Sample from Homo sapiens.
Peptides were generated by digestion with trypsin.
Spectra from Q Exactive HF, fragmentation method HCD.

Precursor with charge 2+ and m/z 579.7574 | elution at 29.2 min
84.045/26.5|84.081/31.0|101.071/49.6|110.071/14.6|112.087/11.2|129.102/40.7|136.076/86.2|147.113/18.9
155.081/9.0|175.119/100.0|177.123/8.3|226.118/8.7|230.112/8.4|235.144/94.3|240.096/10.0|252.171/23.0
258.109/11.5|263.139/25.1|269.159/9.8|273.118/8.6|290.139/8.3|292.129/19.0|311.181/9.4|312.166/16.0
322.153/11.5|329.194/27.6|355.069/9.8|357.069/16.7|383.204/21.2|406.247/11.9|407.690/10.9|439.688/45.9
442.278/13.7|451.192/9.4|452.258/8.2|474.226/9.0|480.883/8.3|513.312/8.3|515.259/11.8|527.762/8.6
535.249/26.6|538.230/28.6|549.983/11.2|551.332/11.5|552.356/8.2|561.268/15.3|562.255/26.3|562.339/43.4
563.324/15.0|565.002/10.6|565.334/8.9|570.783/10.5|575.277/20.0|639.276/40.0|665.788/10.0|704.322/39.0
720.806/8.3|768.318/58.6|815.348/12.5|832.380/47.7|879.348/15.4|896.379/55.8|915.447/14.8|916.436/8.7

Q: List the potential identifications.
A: VYQETSEM[+15.9949]R
Confidence in the match: secure, 99%

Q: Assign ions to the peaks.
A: 84.045 imm(E-H2O); 101.071 imm(Q); 112.087 imm(R-NH3); 136.076 imm(Y); 175.119 y1; 235.144 a2; 263.139 b2; 322.153 y2; 439.688 y7-H2O++; 451.192 y3; 538.230 y4; 575.277 y5-CH4SO; 639.276 y5; 704.322 y6-CH4SO; 768.318 y6; 832.380 y7-CH4SO; 879.348 y7-NH3; 896.379 y7

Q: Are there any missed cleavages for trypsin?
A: No missed cleavages.